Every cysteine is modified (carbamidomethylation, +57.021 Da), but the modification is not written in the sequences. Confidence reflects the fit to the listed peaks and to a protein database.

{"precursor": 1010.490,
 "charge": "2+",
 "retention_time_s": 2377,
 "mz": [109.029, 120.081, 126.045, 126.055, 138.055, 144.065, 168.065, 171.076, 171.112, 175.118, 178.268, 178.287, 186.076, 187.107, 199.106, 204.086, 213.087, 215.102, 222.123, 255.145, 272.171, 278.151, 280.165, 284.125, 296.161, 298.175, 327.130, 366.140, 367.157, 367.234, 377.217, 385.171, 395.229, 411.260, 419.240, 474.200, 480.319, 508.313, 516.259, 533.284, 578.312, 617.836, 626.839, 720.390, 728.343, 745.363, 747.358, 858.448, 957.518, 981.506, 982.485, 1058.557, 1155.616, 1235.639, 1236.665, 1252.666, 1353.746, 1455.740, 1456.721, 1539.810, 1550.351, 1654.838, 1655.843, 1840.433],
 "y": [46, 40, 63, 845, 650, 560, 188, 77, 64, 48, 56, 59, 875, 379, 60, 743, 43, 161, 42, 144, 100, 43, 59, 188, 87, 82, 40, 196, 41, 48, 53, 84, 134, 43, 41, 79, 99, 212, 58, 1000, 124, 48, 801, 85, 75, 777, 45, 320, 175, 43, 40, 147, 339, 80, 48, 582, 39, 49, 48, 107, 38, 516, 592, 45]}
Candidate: DVSTPPTVLPDNFPR, carrying O-linked sugar of composition HexNAc1Hex1 (+365.132 Da) at an undetermined site (90%)
Labelled peaks: 120.081 [immonium F], 138.055 [oxonium HexNAc fragment], 144.065 [oxonium HexNAc fragment], 168.065 [oxonium HexNAc-2H2O], 171.112 [internal TP-CO], 175.118 [y1], 186.076 [oxonium HexNAc-H2O], 187.107 [a2], 199.106 [internal TP], 204.086 [oxonium HexNAc], 213.087 [internal PD], 215.102 [b2], 255.145 [y2-NH3], 272.171 [y2], 278.151 [internal TPP-H2O], 280.165 [internal PTV-H2O], 284.125 [b3-H2O], 296.161 [internal TPP], 298.175 [internal PTV], 327.130 [internal PDN], 366.140 [oxonium HexHexNAc], 385.171 [b4-H2O], 395.229 [internal PPTV], 411.260 [internal PTVL], 419.240 [y3], 474.200 [internal PDNF], 508.313 [internal PPTVL], 516.259 [y4-NH3], 533.284 [y4], 578.312 [y10(2+)], 617.836 [y11-H2O(2+)], 626.839 [y11(2+)], 728.343 [y6-NH3], 745.363 [y6], 858.448 [y7], 957.518 [y8], 1058.557 [y9], 1155.616 [y10], 1235.639 [y11-NH3], 1252.666 [y11], 1539.810 [y14], 1654.838 [Y0], 1655.843 [Y0 M+1]

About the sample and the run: Origin (species): Homo sapiens. Peptides were generated by digestion with trypsin. MS instrument: Thermo Orbitrap Fusion Lumos Tribrid | fragmentation: HCD.